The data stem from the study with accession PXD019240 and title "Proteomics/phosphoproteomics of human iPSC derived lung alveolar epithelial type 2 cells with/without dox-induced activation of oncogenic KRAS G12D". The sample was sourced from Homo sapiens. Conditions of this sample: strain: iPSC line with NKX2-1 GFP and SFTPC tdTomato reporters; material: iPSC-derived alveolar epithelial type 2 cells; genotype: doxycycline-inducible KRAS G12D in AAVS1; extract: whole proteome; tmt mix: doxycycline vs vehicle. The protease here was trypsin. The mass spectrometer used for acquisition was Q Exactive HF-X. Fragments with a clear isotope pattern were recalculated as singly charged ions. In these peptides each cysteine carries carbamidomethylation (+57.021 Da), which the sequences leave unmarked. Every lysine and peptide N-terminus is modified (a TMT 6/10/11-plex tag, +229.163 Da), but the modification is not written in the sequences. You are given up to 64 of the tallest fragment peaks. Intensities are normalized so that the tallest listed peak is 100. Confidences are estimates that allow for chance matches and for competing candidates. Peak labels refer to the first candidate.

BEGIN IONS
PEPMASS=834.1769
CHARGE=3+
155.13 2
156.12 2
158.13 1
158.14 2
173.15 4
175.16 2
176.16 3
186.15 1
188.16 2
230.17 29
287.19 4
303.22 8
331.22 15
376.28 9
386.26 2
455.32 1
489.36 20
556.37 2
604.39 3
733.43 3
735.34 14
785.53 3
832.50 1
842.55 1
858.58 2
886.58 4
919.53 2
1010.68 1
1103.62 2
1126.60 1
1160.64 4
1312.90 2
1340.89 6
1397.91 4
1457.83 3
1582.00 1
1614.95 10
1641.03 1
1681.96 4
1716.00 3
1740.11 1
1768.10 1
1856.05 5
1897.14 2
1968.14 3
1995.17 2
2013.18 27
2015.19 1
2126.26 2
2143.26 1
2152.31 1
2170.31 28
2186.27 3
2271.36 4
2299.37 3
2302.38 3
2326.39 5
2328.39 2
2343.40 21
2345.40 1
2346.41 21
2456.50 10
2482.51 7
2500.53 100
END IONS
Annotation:
  376.28 y1
  489.36 y2
  604.39 y3
  733.43 y4
  832.50 y5
  919.53 y6
  1103.62 y8
  1160.64 y9
  1614.95 y11
  1716.00 y12
  2170.31 y14
  331.22 b1
  785.53 b3
  886.58 b4
  1340.89 b6
  1397.91 b7
  1582.00 b9
  1768.10 b11
  1897.14 b12
  2152.31 y14-H2O
  303.22 a1
  858.58 a4
  1312.90 a6
  1740.11 a11
  2500.53 precursor
  556.37 internal PKT
  1010.68 internal PKTPK
  230.17 tag ion
Best hit: TPKTPKGPSSVEDIK
Confidence: 99%
Competing matches: none
Share of listed intensity explained: 61%
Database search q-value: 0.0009
Organism: Homo sapiens
Observed mass: 2499.509 Da
Stretches of unproven order: P2-K3, P5-K6, P8-S9